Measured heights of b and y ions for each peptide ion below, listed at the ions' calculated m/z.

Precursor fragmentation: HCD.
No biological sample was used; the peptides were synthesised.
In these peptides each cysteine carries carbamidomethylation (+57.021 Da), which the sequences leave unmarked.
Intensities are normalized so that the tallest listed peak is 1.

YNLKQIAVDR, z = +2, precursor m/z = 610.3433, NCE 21
175.119 / 0.44 "y1"
278.114 / 0.80 "b2"
290.146 / 0.16 "y2"
389.214 / 0.13 "y3"
391.198 / 0.44 "b3"
415.248 / 0.15 "y7 2+"
460.251 / 0.36 "y4"
471.790 / 0.62 "y8 2+"
519.293 / 0.16 "b4"
528.812 / 0.36 "y9 2+"
573.336 / 0.43 "y5"
647.351 / 0.22 "b5"
701.394 / 1.00 "y6"
760.435 / 0.18 "b6"
829.489 / 0.50 "y7"
831.472 / 0.07 "b7"
930.541 / 0.08 "b8"
942.573 / 0.24 "y8"
1045.568 / 0.26 "b9"
1056.616 / 0.02 "y9"

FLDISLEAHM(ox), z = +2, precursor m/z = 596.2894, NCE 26
166.053 / 0.01 "y1"
261.160 / 0.33 "b2"
303.112 / 0.09 "y2"
374.149 / 0.09 "y3"
376.187 / 0.55 "b3"
489.271 / 0.07 "b4"
503.192 / 0.12 "y4"
522.755 / 0.03 "y9 2+"
576.303 / 0.06 "b5"
616.276 / 0.15 "y5"
703.308 / 0.69 "y6"
816.392 / 0.22 "y7"
931.419 / 1.00 "y8"
1044.503 / 0.07 "y9"

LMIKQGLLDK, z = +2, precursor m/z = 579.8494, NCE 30
147.113 / 0.98 "y1"
245.132 / 0.20 "b2"
262.140 / 1.00 "y2"
375.224 / 0.45 "y3"
486.311 / 0.22 "b4"
488.308 / 0.12 "y4"
545.329 / 0.70 "y5"
614.369 / 0.15 "b5"
671.391 / 0.22 "b6"
673.388 / 0.89 "y6"
784.475 / 0.42 "b7"
897.559 / 0.42 "b8"
1012.586 / 0.61 "b9"

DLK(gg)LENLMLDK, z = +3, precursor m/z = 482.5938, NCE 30
147.113 / 0.31 "y1"
229.118 / 0.22 "b2"
236.132 / 0.04 "b3 2+"
253.636 / 0.04 "y4 2+"
262.140 / 0.56 "y2"
310.178 / 0.03 "y5 2+"
375.224 / 0.64 "y3"
471.256 / 0.44 "b3"
506.264 / 1.00 "y4"
536.279 / 0.02 "b8 2+"
584.340 / 0.14 "b4"
609.332 / 0.33 "y9 2+"
619.348 / 0.31 "y5"
713.383 / 0.11 "b5"
733.391 / 0.40 "y6"
827.426 / 0.17 "b6"
862.434 / 0.30 "y7"
940.510 / 0.06 "b7"
975.518 / 0.08 "y8"

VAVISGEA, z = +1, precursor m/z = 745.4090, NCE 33
171.113 / 0.45 "b2"
219.098 / 0.04 "y2"
270.181 / 1.00 "b3"
276.119 / 0.06 "y3"
363.151 / 0.11 "y4"
383.265 / 0.11 "b4"
470.297 / 0.04 "b5"
476.235 / 0.14 "y5"
527.319 / 0.02 "b6"
575.304 / 0.02 "y6"
656.361 / 0.02 "b7"

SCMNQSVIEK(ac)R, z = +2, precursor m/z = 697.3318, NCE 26
175.119 / 0.14 "y1"
248.070 / 0.77 "b2"
345.224 / 0.26 "y2"
379.110 / 0.17 "b3"
451.259 / 0.02 "y7 2+"
474.267 / 0.58 "y3"
493.153 / 0.17 "b4"
508.280 / 0.02 "y8 2+"
573.800 / 0.09 "y9 2+"
587.351 / 0.81 "y4"
621.212 / 0.20 "b5"
653.816 / 0.06 "y10 2+"
686.420 / 0.42 "y5"
708.244 / 0.06 "b6"
773.452 / 1.00 "y6"
807.312 / 0.07 "b7"
901.510 / 0.39 "y7"
920.396 / 0.04 "b8"
1015.553 / 0.66 "y8"
1049.439 / 0.02 "b9"
1146.594 / 0.57 "y9"
1219.545 / 0.01 "b10"

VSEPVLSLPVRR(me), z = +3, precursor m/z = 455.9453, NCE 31
187.108 / 0.06 "b2"
189.135 / 0.07 "y1"
271.182 / 0.02 "y4 2+"
327.724 / 0.02 "y5 2+"
371.240 / 0.10 "y6 2+"
427.782 / 0.20 "y7 2+"
477.316 / 0.13 "y8 2+"
525.843 / 1.00 "y9 2+"
541.357 / 0.07 "y4"
590.364 / 0.22 "y10 2+"
633.880 / 0.65 "y11 2+"
654.441 / 0.01 "y5"
741.473 / 0.04 "y6"
854.557 / 0.03 "y7"
1050.678 / 0.01 "y9"

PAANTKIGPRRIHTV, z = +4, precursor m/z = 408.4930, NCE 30
110.071 / 0.02 "H immonium"
118.086 / 0.03 "y1"
169.097 / 0.14 "b2"
219.134 / 0.05 "y2"
240.134 / 0.10 "b3"
292.164 / 0.01 "b6 2+"
348.706 / 0.01 "b7 2+"
350.217 / 0.02 "y9 3+"
354.177 / 0.10 "b4"
356.193 / 0.02 "y3"
388.232 / 0.02 "b11 3+"
392.916 / 0.02 "y10 3+"
425.926 / 0.01 "b12 3+"
426.598 / 0.04 "y11 3+"
439.770 / 0.02 "y7 2+"
455.225 / 0.02 "b5"
464.613 / 0.16 "y12 3+"
468.280 / 0.33 "y8 2+"
469.277 / 0.04 "y4"
471.613 / 0.03 "b13 3+"
488.292 / 0.29 "y13 3+"
511.971 / 0.62 "y14 3+"
524.822 / 1.00 "y9 2+"
583.320 / 0.02 "b6"
588.870 / 0.24 "y10 2+"
639.394 / 0.30 "y11 2+"
696.404 / 0.48 "b7"
731.934 / 0.11 "y13 2+"

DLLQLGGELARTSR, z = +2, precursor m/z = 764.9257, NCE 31
175.119 / 0.11 "y1"
229.118 / 0.22 "b2"
342.202 / 0.11 "b3"
470.261 / 0.11 "b4"
530.299 / 0.06 "y10 2+"
594.328 / 0.11 "y11 2+"
650.870 / 0.11 "y12 2+"
703.421 / 0.06 "y6"
707.412 / 1.00 "y13 2+"
946.506 / 0.11 "y9"
1059.591 / 0.06 "y10"

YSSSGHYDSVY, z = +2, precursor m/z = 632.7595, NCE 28
182.081 / 1.00 "y1"
251.103 / 0.21 "b2"
281.150 / 0.09 "y2"
449.172 / 0.02 "b8 2+"
492.688 / 0.08 "b9 2+"
542.223 / 0.03 "b10 2+"
619.247 / 0.10 "b6"
782.310 / 0.07 "b7"
783.331 / 0.03 "y6"
840.352 / 0.03 "y7"
897.337 / 0.15 "b8"
927.384 / 0.05 "y8"
984.369 / 0.60 "b9"
1014.416 / 0.25 "y9"
1083.438 / 0.50 "b10"
1101.448 / 0.17 "y10"